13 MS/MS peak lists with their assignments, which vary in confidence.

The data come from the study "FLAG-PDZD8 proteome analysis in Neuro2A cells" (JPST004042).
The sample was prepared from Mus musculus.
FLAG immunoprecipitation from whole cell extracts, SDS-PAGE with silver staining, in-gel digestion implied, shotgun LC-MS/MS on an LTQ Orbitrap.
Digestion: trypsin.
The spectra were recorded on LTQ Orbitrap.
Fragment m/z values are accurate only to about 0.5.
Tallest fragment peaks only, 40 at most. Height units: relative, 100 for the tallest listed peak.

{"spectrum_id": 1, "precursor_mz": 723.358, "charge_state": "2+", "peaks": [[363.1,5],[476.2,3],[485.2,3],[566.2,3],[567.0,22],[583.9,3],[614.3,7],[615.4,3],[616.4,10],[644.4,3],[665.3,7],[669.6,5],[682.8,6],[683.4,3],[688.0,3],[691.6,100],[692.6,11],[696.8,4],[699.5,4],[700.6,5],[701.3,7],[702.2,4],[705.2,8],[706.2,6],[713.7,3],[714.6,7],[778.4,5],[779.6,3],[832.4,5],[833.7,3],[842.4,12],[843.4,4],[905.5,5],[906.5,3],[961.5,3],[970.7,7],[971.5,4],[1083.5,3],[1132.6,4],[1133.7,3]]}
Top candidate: (cam)-TGFLKIDEYM(ox)R
Probability: 70%
Other contenders: something unlisted 30%
Peaks accounted for: 842.4 y6, 614.3 y4, 832.4 b7, 700.6 b6-NH3, 363.1 b3, 699.5 b6-H2O, 843.4 y6 isotope, 644.4 y10^2+, 476.2 b4, 615.4 y4 isotope, 485.2 y3, 1083.5 y8, 961.5 b8

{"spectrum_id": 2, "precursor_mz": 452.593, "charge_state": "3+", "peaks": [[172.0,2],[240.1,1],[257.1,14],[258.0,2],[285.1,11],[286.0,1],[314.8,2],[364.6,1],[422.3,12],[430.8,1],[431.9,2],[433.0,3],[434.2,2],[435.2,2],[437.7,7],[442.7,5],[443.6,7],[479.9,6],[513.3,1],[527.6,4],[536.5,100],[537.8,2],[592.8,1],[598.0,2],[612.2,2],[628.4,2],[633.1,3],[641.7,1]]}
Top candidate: (cam)-NILDSKPAANKK
Probability: 40%
Other contenders: something unlisted 60%
Peaks accounted for: 536.5 y10^2+, 422.3 y8^2+, 285.1 b2, 479.9 y9^2+, 314.8 y6^2+

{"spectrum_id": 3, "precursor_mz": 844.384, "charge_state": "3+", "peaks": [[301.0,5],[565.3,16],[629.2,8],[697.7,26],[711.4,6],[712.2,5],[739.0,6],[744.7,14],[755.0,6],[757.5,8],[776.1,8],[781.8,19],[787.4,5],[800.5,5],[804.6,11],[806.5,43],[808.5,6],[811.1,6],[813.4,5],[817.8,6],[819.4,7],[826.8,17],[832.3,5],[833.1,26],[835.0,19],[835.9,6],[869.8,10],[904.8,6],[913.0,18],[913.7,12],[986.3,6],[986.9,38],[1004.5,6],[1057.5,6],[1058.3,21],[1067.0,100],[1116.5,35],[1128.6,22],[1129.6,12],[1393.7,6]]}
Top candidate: NGQVC(cam)FSTQDHKPC(cam)N(deam)PVEKER
Probability: 65%
Other contenders: NGQVC(cam)FSTQ(deam)DHKPC(cam)NPVEKER 30%
Peaks accounted for (top candidate): 1067.0 y17^2+, 806.5 y20^3+, 986.9 y16^2+, 1116.5 y18^2+, 697.7 y11^2+, 1058.3 y17-H2O^2+, 781.8 y19-H2O^3+ or y19-NH3^3+, 565.3 y9^2+, 744.7 y18^3+, 913.7 y15^2+, 869.8 y14^2+, 757.5 y6, 819.4 y13^2+, 1004.5 b9-H2O, 986.3 b17^2+, 787.4 y19^3+

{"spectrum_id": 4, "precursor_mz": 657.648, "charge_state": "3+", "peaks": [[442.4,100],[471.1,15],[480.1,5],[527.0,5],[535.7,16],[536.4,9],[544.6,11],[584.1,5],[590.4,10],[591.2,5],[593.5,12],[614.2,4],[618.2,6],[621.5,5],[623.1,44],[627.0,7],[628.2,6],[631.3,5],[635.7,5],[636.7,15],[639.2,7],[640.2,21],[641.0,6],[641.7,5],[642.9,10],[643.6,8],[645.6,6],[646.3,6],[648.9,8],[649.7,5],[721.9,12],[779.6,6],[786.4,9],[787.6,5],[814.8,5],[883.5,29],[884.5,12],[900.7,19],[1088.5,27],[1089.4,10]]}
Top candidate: (cam)-GGGDADTRATEPPVWTGAR
Probability: 50%
Other contenders: GGGD(cam)ADTRATEPPVWTGAR 10%; something unlisted 40%
Peaks accounted for (top candidate): 442.4 y8^2+, 883.5 y8, 1088.5 b11, 900.7 y17^2+, 535.7 b11-H2O^2+, 471.1 b10-H2O^2+, 593.5 b12^2+, 884.5 y8 isotope, 544.6 b11^2+, 1089.4 b11 isotope, 590.4 y5, 786.4 y7, 480.1 b10^2+, 631.3 b7, 787.6 y7 isotope, 641.7 b13^2+

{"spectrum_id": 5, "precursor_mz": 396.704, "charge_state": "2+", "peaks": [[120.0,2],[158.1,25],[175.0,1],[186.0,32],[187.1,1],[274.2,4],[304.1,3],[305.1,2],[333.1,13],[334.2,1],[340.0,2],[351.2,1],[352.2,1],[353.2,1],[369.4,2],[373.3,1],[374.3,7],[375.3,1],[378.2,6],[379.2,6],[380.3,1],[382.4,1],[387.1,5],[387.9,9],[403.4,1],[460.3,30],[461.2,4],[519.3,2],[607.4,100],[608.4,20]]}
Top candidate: unidentified

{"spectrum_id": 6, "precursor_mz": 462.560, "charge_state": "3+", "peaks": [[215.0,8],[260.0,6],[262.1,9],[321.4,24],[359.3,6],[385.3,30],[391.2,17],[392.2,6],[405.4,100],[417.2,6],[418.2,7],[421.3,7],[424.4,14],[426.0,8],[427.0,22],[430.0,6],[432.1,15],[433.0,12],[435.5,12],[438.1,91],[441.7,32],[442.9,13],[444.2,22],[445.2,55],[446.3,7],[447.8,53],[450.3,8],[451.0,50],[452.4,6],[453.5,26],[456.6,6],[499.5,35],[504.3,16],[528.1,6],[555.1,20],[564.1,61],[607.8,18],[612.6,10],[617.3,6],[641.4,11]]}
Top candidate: D(cam)SELDKHLESR
Probability: 45%
Other contenders: (cam)-DSELDKHLESR 40%; something unlisted 15%
Peaks accounted for (top candidate): 405.4 y10^3+, 564.1 y9^2+, 499.5 y8^2+, 441.7 b7^2+, 385.3 y6^2+, 321.4 y5^2+, 607.8 y10^2+, 391.2 y3, 504.3 y4, 641.4 y5, 262.1 y2, 260.0 b2, 617.3 b5, 392.2 y3 isotope

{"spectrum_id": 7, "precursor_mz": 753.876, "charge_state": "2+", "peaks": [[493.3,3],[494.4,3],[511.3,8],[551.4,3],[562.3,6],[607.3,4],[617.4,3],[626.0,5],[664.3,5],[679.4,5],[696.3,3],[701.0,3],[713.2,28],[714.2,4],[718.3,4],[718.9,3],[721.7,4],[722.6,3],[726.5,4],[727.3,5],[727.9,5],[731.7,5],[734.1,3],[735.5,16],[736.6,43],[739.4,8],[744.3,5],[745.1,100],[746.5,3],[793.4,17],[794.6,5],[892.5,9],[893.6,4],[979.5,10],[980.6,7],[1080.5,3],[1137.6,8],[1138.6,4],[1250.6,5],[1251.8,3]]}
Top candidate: QQLGTSVELE(cam)M(ox)AK
Probability: 45%
Other contenders: QQLGTSVE(cam)LEM(ox)AK 25%; something unlisted 30%
Peaks accounted for (top candidate): 745.1 prec-H2O^2+, 793.4 y6, 979.5 y8, 892.5 y7, 1137.6 y10, 511.3 b5-NH3, 980.6 y8 isotope, 794.6 y6 isotope, 664.3 y5, 1250.6 y11, 626.0 y11^2+, 893.6 y7 isotope, 1138.6 y10 isotope, 551.4 y4, 1080.5 y9

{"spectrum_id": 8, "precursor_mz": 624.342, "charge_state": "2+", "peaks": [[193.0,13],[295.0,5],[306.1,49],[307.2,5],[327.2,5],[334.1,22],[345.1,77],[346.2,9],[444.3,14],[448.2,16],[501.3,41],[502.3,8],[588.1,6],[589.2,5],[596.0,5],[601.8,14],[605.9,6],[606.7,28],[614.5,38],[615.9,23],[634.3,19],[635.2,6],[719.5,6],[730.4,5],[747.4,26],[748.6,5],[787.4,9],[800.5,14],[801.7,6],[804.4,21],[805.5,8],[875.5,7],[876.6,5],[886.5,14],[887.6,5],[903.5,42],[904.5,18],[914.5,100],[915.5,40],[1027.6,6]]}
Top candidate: (cam)-YLNWIGVPTK
Probability: 85%
Other contenders: something unlisted 15%
Peaks accounted for: 914.5 y8, 345.1 y3, 306.1 a2, 903.5 b7, 501.3 y5, 915.5 y8 isotope, 614.5 y6, 747.4 b5, 334.1 b2, 804.4 b6, 634.3 b4, 904.5 b7 isotope, 448.2 b3, 800.5 y7, 444.3 y4, 886.5 b7-NH3, 193.0 a1, 787.4 b6-NH3, 805.5 b6 isotope, 502.3 y5 isotope, 875.5 a7, 1027.6 y9, 635.2 b4 isotope, 887.6 b7-NH3 isotope, 730.4 b5-NH3, 327.2 y3-H2O

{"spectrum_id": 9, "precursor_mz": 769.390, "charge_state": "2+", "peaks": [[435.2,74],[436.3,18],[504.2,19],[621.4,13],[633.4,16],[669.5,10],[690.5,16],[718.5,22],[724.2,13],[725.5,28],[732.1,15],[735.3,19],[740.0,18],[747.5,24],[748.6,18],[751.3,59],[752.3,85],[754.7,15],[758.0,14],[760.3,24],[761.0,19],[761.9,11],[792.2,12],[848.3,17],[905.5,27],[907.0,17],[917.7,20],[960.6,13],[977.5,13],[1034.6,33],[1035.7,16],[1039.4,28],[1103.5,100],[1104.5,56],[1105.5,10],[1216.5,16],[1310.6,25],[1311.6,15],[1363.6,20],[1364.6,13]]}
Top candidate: ARFEE(cam)LNADLFR
Probability: 45%
Other contenders: ARFE(cam)ELNADLFR 20%; something unlisted 35%
Peaks accounted for (top candidate): 1103.5 b9, 435.2 y3, 1104.5 b9 isotope, 1034.6 y8, 1310.6 y10, 760.3 prec-H2O^2+, 1363.6 b11, 504.2 b4, 735.3 y6, 436.3 y3 isotope, 848.3 y7, 690.5 b5, 1035.7 y8 isotope, 1216.5 b10, 1311.6 y10 isotope, 621.4 y5, 1364.6 b11 isotope

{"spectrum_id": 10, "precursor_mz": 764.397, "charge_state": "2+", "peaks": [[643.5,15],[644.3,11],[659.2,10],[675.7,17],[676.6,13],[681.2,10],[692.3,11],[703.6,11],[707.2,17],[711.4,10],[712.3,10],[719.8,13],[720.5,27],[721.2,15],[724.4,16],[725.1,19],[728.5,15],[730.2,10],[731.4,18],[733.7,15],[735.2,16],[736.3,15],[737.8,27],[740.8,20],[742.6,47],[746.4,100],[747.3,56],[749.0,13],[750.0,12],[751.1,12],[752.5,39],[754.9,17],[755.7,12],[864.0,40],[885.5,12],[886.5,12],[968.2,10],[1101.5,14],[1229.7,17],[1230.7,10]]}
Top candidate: K(cam)IQTDQGNTNVPR
Probability: 15%
Other contenders: (cam)-KIQTDQGNTNVPR 10%; something unlisted 75%
Peaks accounted for (top candidate): 1229.7 y11, 643.5 b5, 1101.5 y10, 885.5 y8, 1230.7 y11 isotope

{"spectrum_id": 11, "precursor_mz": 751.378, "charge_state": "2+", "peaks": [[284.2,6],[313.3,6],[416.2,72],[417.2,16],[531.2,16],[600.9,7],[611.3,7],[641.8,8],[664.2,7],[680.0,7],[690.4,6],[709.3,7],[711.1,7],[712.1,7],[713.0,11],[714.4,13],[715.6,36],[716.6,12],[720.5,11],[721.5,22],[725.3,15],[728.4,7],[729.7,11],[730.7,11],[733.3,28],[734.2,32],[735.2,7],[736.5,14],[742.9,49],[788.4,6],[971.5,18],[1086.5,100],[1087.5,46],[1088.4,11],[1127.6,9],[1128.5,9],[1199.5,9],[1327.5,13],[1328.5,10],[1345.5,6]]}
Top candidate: (cam)-YHSIRQEDLQR
Probability: 65%
Other contenders: YH(cam)SIRQEDLQR 5%; something unlisted 30%
Peaks accounted for (top candidate): 1086.5 b8, 416.2 y3, 1087.5 b8 isotope, 971.5 b7, 531.2 y4, 714.4 b5, 1327.5 b10, 1328.5 b10 isotope, 1127.6 y9-NH3, 1199.5 b9, 664.2 b10^2+, 788.4 y6

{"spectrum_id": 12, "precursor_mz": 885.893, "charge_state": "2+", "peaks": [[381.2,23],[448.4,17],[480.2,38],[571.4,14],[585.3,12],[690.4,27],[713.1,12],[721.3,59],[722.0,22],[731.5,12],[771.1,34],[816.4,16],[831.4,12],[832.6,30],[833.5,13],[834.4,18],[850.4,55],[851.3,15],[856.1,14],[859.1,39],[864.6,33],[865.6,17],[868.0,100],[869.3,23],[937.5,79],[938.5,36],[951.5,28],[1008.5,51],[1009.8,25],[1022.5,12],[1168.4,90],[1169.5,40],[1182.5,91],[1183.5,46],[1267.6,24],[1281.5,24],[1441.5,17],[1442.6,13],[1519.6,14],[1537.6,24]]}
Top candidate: ETVC(cam)VC(pam)ASC(cam)NQTLSK
Probability: 90%
Peaks accounted for: 1182.5 y10, 937.5 y8, 721.3 y12^2+, 850.4 y7, 1008.5 y9, 1183.5 y10 isotope, 938.5 y8 isotope, 771.1 y13^2+, 690.4 y6, 1281.5 y11, 1537.6 b13, 834.4 b7, 1441.5 y12, 448.4 y4, 816.4 b7-H2O, 851.3 y7 isotope, 1519.6 b13-H2O, 1442.6 y12 isotope

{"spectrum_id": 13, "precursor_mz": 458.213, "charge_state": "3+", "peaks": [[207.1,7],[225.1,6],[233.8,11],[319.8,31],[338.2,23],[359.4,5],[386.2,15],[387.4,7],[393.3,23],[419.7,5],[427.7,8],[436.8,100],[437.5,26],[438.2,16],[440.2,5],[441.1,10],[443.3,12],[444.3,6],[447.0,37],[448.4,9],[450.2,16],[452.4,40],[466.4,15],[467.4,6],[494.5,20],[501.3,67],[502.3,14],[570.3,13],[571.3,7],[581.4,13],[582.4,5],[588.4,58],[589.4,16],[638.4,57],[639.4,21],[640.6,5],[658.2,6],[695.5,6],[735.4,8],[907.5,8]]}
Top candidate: (cam)-RGDDSFGDKYR
Probability: 65%
Other contenders: RGD(cam)DSFGDKYR 10%; something unlisted 25%
Peaks accounted for (top candidate): 436.8 y7^2+, 501.3 b4, 588.4 b5, 638.4 y5, 452.4 prec-H2O^3+, 319.8 y5^2+, 338.2 y2, 393.3 y6^2+, 639.4 y5 isotope, 494.5 y8^2+, 589.4 b5 isotope, 466.4 y3, 386.2 b3, 502.3 b4 isotope, 570.3 b5-H2O, 581.4 y4, 233.8 y3^2+, 448.4 y3-H2O, 907.5 b8, 735.4 b6, 467.4 y3 isotope, 582.4 y4 isotope, 359.4 b6-H2O^2+